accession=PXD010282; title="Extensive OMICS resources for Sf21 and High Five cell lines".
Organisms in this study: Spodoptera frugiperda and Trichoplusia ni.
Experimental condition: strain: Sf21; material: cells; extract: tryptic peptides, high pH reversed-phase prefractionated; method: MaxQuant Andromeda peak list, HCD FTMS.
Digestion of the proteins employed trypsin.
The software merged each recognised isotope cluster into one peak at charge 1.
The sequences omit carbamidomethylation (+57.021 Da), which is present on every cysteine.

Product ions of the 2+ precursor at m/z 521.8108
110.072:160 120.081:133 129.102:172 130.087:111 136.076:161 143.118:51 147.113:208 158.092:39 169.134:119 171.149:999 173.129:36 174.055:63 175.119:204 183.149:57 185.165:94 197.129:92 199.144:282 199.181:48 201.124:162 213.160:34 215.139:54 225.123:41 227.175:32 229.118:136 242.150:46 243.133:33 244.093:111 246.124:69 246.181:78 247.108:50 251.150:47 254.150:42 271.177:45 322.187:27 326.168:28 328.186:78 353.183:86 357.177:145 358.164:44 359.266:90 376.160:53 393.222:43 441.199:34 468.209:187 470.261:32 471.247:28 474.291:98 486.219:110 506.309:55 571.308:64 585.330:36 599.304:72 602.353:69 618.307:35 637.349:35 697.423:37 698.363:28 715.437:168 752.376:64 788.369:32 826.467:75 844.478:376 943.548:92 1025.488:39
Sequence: VVELQDLVK 0.99
Mods: none
Monoisotopic mass: 1041.6070 Da
Measured neutral mass: 1041.607 Da
Residues whose order the peaks leave open: none
Annotated peaks: 129.102 [y1-H2O]; 130.087 [y1-NH3]; 147.113 [y1]; 171.149 [a2]; 185.165 [int LV-CO]; 199.144 [b2]; 201.124 [int VE-CO]; 213.160 [int LV]; 215.139 [int EL-CO]; 225.123 [int EL-H2O]; 229.118 [int VE]; 242.150 [int LQ]; 243.133 [int EL]; 244.093 [int QD]; 246.181 [y2]; 328.186 [b3]; 357.177 [int LQD]; 359.266 [y3]; 470.261 [int VELQ]; 474.291 [y4]; 486.219 [int ELQD]; 585.330 [y5-NH3]; 602.353 [y5]; 697.423 [y6-H2O]; 715.437 [y6]; 826.467 [y7-H2O]; 844.478 [y7]; 943.548 [y8]